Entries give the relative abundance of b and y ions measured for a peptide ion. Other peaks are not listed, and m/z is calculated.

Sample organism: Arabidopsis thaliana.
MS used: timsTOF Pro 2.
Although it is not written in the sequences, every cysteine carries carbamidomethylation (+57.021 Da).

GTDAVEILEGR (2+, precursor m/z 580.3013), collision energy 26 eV
345.140 [60.3] b4
361.183 [84.0] y3
474.267 [54.5] y4
573.251 [80.8] b6
587.351 [50.0] y5
686.336 [75.6] b7
716.394 [100.0] y6
815.462 [49.4] y7
886.499 [49.4] y8
1001.526 [53.2] y9

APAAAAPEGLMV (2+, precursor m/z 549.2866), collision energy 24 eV
362.211 [63.2] y3
382.208 [45.1] b5
453.246 [52.8] b6
716.365 [38.9] y7
736.362 [70.8] b9
849.446 [100.0] b10
980.487 [48.6] b11

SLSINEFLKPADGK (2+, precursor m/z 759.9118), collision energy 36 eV
487.251 [69.0] y5
615.346 [100.0] y6
728.430 [25.4] y7
791.393 [47.6] b7
875.499 [52.4] y8
1004.541 [67.5] y9
1118.584 [37.3] y10
1315.689 [28.6] b12
1318.700 [60.3] y12

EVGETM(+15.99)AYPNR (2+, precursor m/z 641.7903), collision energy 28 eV
386.215 [100.0] y3
415.182 [73.8] b4
549.278 [34.9] y4
620.315 [55.2] y5
663.265 [42.4] b6
734.303 [26.7] b7
767.350 [35.5] y6
868.398 [49.4] y7
897.366 [10.5] b8
997.441 [47.1] y8
1054.462 [43.6] y9

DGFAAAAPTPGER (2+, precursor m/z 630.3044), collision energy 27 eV
320.124 [99.2] b3
391.161 [89.2] b4
458.236 [46.5] y4
462.198 [38.8] b5
533.235 [44.2] b6
559.283 [71.3] y5
604.273 [65.9] b7
656.336 [100.0] y6
727.373 [58.2] y7
798.410 [86.0] y8
869.448 [68.2] y9
940.485 [25.6] y10
1087.553 [52.7] y11

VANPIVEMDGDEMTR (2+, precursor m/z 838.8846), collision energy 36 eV
285.156 [36.2] b3
495.293 [32.2] b5
594.361 [51.7] b6
708.298 [100.0] y6
823.325 [43.6] y7
954.366 [34.2] y8
1083.408 [34.2] y9

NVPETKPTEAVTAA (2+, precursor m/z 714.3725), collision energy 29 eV
262.140 [70.9] y3
988.531 [55.8] y10
1067.537 [76.8] b10
1117.573 [79.1] y11
1166.605 [58.2] b11
1214.626 [100.0] y12
1267.653 [48.8] b12

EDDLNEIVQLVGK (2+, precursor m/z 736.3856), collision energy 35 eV
204.134 [68.3] y2
303.203 [56.9] y3
360.104 [7.4] b3
416.287 [9.4] y4
473.188 [35.2] b4
544.345 [4.9] y5
643.414 [83.6] y6
716.273 [87.6] b6
756.498 [100.0] y7
885.540 [41.6] y8
928.426 [23.8] b8
999.583 [45.6] y9
1056.484 [36.6] b9
1169.568 [30.2] b10
1268.637 [36.1] b11

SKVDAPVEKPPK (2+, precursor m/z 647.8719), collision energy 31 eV
341.218 [93.0] y3
469.313 [73.0] y4
501.267 [100.0] b5
598.356 [70.0] y5
794.477 [49.0] y7
865.514 [63.0] y8
980.541 [63.0] y9
1079.609 [9.0] y10

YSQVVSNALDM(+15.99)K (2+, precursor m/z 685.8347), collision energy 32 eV
294.148 [47.5] y2
379.161 [40.4] b3
409.175 [63.6] y3
478.230 [42.4] b4
522.259 [45.5] y4
577.298 [42.9] b5
593.296 [55.6] y5
707.339 [26.8] y6
794.371 [100.0] y7
893.440 [69.2] y8
992.508 [50.5] y9
1120.567 [10.1] y10
1207.599 [39.4] y11

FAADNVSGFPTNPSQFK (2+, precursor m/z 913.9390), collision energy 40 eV
606.325 [100.0] y5
618.288 [99.0] b6
762.342 [97.0] b8
909.410 [69.3] b9
918.468 [76.2] y8
1122.558 [9.9] y10
1209.590 [77.2] y11
1422.701 [8.9] y13

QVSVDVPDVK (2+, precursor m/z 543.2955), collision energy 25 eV
458.261 [71.7] y4
557.329 [85.8] y5
672.356 [100.0] y6
771.425 [91.5] y7
858.457 [88.7] y8
957.525 [45.3] y9

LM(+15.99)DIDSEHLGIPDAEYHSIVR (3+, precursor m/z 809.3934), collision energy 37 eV
274.187 [40.2] y2
306.185 [19.3] y5^2
387.271 [22.5] y3
387.716 [50.1] y6^2
474.303 [49.5] y4
487.756 [43.7] y8^2
545.270 [24.1] y9^2
593.796 [40.5] y10^2
611.362 [49.2] y5
650.338 [39.2] y11^2
678.849 [32.5] y12^2
735.391 [17.0] y13^2
774.426 [21.5] y6
903.468 [19.6] y7
957.398 [24.1] b8
969.471 [35.7] y17^2
974.505 [12.2] y8
1070.482 [19.3] b9
1083.527 [36.3] y19^2
1089.532 [22.8] y9
1127.504 [16.4] b10
1157.044 [22.5] y20^2
1186.585 [100.0] y10
1240.588 [15.4] b11
1356.691 [24.4] y12